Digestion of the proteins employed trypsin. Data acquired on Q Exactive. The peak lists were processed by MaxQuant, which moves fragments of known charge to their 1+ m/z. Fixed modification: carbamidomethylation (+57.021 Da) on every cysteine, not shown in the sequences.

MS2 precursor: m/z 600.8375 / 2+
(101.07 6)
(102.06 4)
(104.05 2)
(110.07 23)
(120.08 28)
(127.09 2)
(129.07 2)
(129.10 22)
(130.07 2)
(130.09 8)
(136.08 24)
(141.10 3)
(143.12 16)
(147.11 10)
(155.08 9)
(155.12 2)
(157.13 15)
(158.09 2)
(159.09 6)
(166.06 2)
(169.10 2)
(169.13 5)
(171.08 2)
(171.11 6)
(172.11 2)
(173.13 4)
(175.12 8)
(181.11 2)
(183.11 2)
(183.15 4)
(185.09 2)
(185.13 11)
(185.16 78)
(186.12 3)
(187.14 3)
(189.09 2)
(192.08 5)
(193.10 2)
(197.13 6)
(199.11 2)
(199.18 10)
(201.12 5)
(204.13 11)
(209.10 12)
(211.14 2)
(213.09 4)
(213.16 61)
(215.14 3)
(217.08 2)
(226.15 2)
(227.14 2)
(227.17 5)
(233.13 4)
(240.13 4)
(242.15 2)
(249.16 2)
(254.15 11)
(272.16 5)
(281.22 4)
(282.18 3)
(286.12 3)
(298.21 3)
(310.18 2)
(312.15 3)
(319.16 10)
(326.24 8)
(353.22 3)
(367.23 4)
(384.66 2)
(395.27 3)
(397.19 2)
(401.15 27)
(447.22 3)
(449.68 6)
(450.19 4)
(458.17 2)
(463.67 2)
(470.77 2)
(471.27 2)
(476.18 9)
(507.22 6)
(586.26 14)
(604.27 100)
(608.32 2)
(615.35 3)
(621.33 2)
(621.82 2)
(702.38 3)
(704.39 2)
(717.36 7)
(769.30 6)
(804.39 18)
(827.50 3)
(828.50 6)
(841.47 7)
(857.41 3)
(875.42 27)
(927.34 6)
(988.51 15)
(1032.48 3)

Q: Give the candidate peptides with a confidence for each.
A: VLIASLPGMDGK (99%)

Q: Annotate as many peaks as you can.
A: imm M (104.05), PG-CO internal (127.09), y1-H2O (129.10), y1-NH3 (130.09), y1 (147.11), PG internal (155.08), IA-CO internal (157.13), SL-CO internal (173.13), SL-H2O internal (183.11), LP-CO internal (183.15), IA internal (185.13), a2 (185.16), y2-H2O (186.12), LI-CO internal (199.18), SL internal (201.12), y2 (204.13), LP internal (211.14), b2 (213.16), LI internal (227.17), IAS-H2O internal (254.15), IAS internal (272.16), PGM internal (286.12), LIA internal (298.21), y3 (319.16), b3 (326.24), PGMD internal (401.15), PGMDG internal (458.17), y5 (507.22), y6-H2O (586.26), y6 (604.27), y7 (717.36), y8 (804.39), y9-H2O (857.41), y9 (875.42), y10 (988.51)